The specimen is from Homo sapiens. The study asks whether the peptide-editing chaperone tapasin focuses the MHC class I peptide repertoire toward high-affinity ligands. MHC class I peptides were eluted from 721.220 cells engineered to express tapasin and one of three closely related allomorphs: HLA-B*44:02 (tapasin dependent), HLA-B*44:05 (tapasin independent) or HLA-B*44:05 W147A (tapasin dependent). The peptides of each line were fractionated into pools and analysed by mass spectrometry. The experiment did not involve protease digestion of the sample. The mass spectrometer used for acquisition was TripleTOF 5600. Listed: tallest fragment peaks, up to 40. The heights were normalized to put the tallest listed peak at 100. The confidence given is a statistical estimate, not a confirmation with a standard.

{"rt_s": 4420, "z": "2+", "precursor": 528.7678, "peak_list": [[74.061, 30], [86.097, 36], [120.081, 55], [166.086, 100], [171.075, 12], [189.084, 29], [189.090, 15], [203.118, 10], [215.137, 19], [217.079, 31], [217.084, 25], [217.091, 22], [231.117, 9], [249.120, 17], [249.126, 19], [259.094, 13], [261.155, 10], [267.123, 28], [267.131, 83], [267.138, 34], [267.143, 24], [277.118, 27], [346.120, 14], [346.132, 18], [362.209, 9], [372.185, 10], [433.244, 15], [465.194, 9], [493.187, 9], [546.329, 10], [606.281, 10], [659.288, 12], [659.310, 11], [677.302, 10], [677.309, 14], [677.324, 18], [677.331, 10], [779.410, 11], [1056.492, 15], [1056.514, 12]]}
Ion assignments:
imm. L/I	86.10
imm. F	120.08
y1	166.09
a2	189.08
internal LT	215.14
b2	217.08
internal EF-CO	249.12
y2-H2O	249.13
y2	267.13
internal EF	277.12
b3	346.12
y3-H2O	362.21
y4-H2O	433.24
a4	465.19
b4	493.19
y5-H2O	546.33
b5	606.28
b6-H2O	659.31
b6	677.31
prec	1056.51
Interpretation: SEEFLALTF
Assignment confidence: confident, 99%
Other candidates: none
PTMs: none
Formula: C50H73N9O16
Calculated mass: 1055.5175 Da
Share of listed intensity explained: 60%
Cleavages seen: 7 of 8
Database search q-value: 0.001
From protein: Lysine-specific demethylase 9 (RSBN1, Q5VWQ0)
Observed mass: 1055.521 Da